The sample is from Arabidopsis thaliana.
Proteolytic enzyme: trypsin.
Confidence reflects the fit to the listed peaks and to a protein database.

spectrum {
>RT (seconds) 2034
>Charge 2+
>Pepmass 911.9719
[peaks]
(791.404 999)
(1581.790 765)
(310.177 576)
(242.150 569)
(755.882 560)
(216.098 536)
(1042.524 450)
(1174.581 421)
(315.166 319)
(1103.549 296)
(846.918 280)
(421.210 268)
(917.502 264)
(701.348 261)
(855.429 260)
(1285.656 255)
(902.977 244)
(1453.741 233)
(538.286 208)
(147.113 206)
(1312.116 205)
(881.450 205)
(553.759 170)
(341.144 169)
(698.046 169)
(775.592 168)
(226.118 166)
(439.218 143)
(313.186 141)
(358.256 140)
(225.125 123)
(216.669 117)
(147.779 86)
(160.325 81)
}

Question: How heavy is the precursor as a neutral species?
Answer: Result 1821.929 Da; calc: (m/z − 1.00728) × 2.

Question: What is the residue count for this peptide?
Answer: It contains 16 residues.

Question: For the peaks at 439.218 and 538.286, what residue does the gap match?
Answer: The spacing of 99.068 matches valine (V), whose residue mass is 99.068.

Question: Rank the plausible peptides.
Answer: IQAGPADKPMIYVEYK
Certainty: 99%

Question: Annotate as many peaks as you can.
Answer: y1 (147.113) | y2 (310.177) | y3 (439.218) | y4 (538.286) | y5 (701.348) | y8 (1042.524) | y12 (1453.741) | y13^2+ (755.882) | y14 (1581.790) | y14^2+ (791.404) | y15^2+ (855.429) | b2 (242.150) | b3 (313.186) | b12 (1285.656) | y3-18 (421.210) | y15-17^2+ (846.918) | b2-17 (225.125) | internal-AGP (226.118) | internal-ADK (315.166) | internal-GPAD (341.144)

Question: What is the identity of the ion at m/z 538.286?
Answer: Assignment for m/z 538.286: y4, i.e. the last 4 residues (VEYK), charge 1+.